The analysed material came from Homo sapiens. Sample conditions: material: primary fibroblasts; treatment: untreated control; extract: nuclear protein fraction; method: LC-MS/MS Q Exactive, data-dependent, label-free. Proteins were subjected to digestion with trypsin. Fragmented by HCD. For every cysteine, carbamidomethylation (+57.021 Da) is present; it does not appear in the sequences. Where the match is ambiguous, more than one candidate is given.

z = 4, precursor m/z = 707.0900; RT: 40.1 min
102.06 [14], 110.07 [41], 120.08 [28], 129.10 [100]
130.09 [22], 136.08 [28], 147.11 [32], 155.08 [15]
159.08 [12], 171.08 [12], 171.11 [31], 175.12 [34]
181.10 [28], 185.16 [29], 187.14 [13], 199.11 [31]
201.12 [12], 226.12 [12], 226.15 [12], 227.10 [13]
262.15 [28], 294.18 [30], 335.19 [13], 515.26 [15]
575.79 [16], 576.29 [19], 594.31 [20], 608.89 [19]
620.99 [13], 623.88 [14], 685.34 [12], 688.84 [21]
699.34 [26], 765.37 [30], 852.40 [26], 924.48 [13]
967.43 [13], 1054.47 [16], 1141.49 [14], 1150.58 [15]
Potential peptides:
1. PTLSATPNHVEHTLSVSSDSGNSTASTK, probability 0.90
Modified residues: none
Molecular formula: C116H189N35O47
Calculated mass: 2824.3475 Da
Precursor error: -5.9 ppm
Matched intensity: 56%
Bonds covered: 9 of 27
Protein match: Tensin-1 (TNS1, Q9HBL0)
Position in protein: 512-539
Residues the ladder does not order: P1-T2, L3-V16, G21-N22, S23-A25, S26-T27
Interpreted peaks:
102.06 [14] [imm E], 110.07 [41] [imm H], 120.08 [28] [?], 129.10 [100] [y1-18]
130.09 [22] [y1-17], 136.08 [28] [?], 147.11 [32] [y1], 155.08 [15] [?]
159.08 [12] [internal SA], 171.08 [12] [?], 171.11 [31] [a2], 175.12 [34] [?]
181.10 [28] [b2-18], 185.16 [29] [?], 187.14 [13] [?], 199.11 [31] [b2]
201.12 [12] [internal LS], 226.12 [12] [?], 226.15 [12] [?], 227.10 [13] [?]
262.15 [28] [?], 294.18 [30] [b3-18], 335.19 [13] [y3], 515.26 [15] [?]
575.79 [16] [?], 576.29 [19] [y6-18], 594.31 [20] [y6], 608.89 [19] [?]
620.99 [13] [?], 623.88 [14] [?], 685.34 [12] [?], 688.84 [21] [?]
699.34 [26] [?], 765.37 [30] [y8], 852.40 [26] [y9], 924.48 [13] [?]
967.43 [13] [y10], 1054.47 [16] [y11], 1141.49 [14] [y12], 1150.58 [15] [?]